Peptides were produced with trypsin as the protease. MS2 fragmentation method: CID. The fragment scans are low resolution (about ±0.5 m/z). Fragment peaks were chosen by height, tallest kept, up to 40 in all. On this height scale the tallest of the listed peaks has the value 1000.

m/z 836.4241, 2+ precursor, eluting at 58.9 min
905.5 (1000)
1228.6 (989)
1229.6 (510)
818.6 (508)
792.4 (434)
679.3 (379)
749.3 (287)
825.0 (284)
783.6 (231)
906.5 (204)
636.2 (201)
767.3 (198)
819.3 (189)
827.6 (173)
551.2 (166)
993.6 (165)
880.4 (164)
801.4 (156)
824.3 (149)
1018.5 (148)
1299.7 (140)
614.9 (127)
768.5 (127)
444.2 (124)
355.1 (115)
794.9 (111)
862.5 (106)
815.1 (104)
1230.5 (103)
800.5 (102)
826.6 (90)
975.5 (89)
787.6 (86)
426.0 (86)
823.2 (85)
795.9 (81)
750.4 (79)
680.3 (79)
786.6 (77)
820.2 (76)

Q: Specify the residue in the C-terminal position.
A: K, that is, lysine.

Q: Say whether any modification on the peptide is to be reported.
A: Negative.

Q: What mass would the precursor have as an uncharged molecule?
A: 1670.834 Da [(m/z − 1.00728) × 2].

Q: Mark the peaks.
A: 551.2: y5; 679.3: y6 +Q; 792.4: y7 +I; 905.5: y8 +L; 1018.5: y9 +I; 1228.6: y11 +PL; 614.9: y11^2+; 1299.7: y12 +A; 444.2: b4; 767.3: b7 +PLI; 880.4: b8 +L; 993.6: b9 +I; 355.1: b3-H2O; 636.2: b6-H2O; 749.3: b7-H2O; 862.5: b8-H2O; 975.5: b9-H2O; 827.6: parent-H2O^2+; 680.3: y6 iso1; 768.5: b7 iso1; 906.5: y8 iso1; 1229.6: y11 iso1

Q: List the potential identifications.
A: EDQAPLILIQDSDSK
Conf.: almost certain, 99%

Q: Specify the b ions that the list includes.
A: b4, b7, b8 and b9.

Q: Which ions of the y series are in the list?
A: y5, y6, y7, y8, y9, y11 and y12.

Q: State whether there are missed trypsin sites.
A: There are none.